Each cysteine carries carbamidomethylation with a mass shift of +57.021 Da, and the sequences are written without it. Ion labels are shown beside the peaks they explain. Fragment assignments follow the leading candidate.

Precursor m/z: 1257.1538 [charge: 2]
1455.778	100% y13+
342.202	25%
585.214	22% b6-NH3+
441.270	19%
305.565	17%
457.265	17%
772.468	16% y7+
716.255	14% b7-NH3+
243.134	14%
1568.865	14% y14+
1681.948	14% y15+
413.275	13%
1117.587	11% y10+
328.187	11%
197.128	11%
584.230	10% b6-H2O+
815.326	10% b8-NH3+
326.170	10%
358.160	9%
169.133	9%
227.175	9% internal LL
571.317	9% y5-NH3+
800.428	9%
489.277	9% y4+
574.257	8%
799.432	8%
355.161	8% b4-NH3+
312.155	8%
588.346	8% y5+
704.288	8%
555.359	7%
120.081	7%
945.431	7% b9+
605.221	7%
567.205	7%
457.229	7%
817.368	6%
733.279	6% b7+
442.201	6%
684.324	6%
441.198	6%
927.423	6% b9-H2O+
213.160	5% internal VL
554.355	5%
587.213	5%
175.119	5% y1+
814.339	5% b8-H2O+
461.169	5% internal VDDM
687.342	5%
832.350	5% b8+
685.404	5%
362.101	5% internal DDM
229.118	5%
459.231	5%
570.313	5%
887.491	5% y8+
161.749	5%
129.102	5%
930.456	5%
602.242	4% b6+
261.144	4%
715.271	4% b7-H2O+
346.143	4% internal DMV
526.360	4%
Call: QSGVDDMVLLPQITEDAIVSNLR [99%]
Elemental formula: C107H181N29O38S; Calculated mass: 2512.2843 Da; Precursor error: +3.5 ppm; Matched intensity: 51%; Backbone bonds with an ion: 11 of 22; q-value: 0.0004; Protein match: Myosin IF (Myo1f, Q8CG29); Protein positions: 16-38; Organism: Mus musculus; Order taken from the database: Q1-D6, P11-I13, T14-E15, A17-I18, S20-L22

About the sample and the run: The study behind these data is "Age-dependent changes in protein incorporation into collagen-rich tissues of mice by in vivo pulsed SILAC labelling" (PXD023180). This sample is of Mus musculus origin. The sample: treatment: pulsed SILAC heavy lysine diet. Digest: trypsin. The fragments were produced by HCD.